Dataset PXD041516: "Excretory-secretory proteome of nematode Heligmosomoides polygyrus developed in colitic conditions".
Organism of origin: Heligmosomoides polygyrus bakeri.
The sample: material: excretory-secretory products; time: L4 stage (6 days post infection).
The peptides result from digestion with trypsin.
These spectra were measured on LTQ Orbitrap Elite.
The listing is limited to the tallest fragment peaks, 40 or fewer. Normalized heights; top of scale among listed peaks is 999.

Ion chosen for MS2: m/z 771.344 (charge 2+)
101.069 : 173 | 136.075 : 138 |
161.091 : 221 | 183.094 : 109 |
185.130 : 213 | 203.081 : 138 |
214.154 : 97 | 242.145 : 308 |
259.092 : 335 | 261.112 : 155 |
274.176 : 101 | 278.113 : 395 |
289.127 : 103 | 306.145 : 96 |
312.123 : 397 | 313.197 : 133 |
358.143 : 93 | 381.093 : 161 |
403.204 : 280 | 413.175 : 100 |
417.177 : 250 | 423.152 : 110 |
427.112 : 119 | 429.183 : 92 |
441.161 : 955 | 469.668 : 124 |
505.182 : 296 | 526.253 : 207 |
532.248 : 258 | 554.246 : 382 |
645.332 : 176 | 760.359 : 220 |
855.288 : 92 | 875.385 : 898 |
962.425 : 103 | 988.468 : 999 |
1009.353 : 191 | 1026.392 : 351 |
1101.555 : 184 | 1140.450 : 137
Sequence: YNC(mmts)PMEATAIQLAA 90%
PTMs: methylthio (MMTS) blocking on C3
Cleavages seen: 6 of 13
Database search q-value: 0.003
Peptide ends: one end was not made by the enzyme
Residues whose order the peaks leave open: Y1-N2, P4-A7, T8-I10
Fragment matches:
101.069 : 173 immonium Q | 136.075 : 138 immonium Y |
161.091 : 221 y2 | 183.094 : 109 unassigned |
185.130 : 213 unassigned | 203.081 : 138 unassigned |
214.154 : 97 unassigned | 242.145 : 308 unassigned |
259.092 : 335 unassigned | 261.112 : 155 unassigned |
274.176 : 101 y3 | 278.113 : 395 b2 |
289.127 : 103 unassigned | 306.145 : 96 unassigned |
312.123 : 397 unassigned | 313.197 : 133 unassigned |
358.143 : 93 unassigned | 381.093 : 161 unassigned |
403.204 : 280 unassigned | 413.175 : 100 unassigned |
417.177 : 250 unassigned | 423.152 : 110 unassigned |
427.112 : 119 b3 | 429.183 : 92 unassigned |
441.161 : 955 unassigned | 469.668 : 124 unassigned |
505.182 : 296 unassigned | 526.253 : 207 unassigned |
532.248 : 258 unassigned | 554.246 : 382 unassigned |
645.332 : 176 unassigned | 760.359 : 220 unassigned |
855.288 : 92 b7 | 875.385 : 898 unassigned |
962.425 : 103 unassigned | 988.468 : 999 unassigned |
1009.353 : 191 b9-H2O | 1026.392 : 351 unassigned |
1101.555 : 184 unassigned | 1140.450 : 137 b10